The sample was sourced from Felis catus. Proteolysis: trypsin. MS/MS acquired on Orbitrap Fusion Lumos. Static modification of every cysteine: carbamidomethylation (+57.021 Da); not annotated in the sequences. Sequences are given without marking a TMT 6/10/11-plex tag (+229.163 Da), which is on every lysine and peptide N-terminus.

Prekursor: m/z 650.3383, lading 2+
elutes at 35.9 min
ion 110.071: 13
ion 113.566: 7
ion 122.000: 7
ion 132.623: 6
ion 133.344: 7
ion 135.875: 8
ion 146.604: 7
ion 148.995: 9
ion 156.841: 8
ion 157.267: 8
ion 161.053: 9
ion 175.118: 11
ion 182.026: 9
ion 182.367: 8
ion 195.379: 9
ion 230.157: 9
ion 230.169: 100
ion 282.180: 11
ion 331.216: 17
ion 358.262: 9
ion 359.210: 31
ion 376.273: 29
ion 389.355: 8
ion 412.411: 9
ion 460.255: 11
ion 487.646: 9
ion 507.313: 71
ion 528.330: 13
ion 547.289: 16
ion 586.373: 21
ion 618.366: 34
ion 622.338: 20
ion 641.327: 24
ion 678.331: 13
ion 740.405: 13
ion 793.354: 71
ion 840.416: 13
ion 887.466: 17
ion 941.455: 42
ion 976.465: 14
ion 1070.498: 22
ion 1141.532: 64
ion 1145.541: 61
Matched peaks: y1+ +K (376.273); y2+ +M (507.313); y3+ +D (622.338); y5+ +SM (840.416); y6+ +T (941.455); b1+ +E (359.210); b2+ +T (460.255); b3+ +S (547.289); b4+ +M (678.331); b5+ +D (793.354); y1-H2O+ (358.262); a1+ (331.216); p-H2O++ (641.327); intact tag (230.169)
Proposed sequence: ETSMDMK [99%]
PTMs: only the fixed ones | Calculated monoisotopic mass: 1298.6616 Da | Error: +0.3 ppm | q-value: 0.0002 | Protein match: NADH dehydrogenase [ubiquinone] iron-sulfur protein 8, mitochondrial (NDUFS8, A0ABI8AIX6) | Species: Felis catus